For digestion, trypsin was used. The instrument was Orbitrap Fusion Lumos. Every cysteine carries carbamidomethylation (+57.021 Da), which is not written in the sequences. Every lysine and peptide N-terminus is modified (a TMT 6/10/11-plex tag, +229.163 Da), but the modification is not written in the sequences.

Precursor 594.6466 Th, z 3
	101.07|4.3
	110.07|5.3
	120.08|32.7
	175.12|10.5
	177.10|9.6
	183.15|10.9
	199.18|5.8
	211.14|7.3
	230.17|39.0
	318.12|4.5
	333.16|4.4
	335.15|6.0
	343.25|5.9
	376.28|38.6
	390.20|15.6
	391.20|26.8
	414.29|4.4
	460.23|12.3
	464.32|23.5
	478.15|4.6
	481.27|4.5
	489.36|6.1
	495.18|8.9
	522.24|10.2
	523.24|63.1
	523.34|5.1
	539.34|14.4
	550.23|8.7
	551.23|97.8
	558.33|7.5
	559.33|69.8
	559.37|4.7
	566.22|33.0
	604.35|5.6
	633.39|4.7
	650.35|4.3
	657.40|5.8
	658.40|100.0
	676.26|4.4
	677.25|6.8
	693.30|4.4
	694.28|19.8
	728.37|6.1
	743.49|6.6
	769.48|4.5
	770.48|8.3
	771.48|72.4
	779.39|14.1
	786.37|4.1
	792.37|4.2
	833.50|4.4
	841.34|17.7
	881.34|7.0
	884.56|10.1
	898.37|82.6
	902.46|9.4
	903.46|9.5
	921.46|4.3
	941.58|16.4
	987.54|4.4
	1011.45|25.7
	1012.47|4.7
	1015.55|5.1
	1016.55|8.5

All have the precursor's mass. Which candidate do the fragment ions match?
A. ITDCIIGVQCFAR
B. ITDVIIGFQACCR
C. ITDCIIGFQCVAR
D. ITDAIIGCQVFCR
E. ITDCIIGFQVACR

Option B, ITDVIIGFQACCR.

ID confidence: 99%
What each peak is: 101.07: imm. Q; 120.08: imm. F; 175.12: y1; 230.17: whole tag; 318.12: y2-NH3; 333.16: int(GFQ); 335.15: y2; 343.25: b1; 478.15: y3-NH3; 495.18: y3; 559.33: b3; 566.22: y4; 658.40: b4; 677.25: y5-NH3; 694.28: y5; 743.49: a5; 771.48: b5; 841.34: y6; 881.34: y7-NH3; 884.56: b6; 898.37: y7; 941.58: b7; 1011.45: y8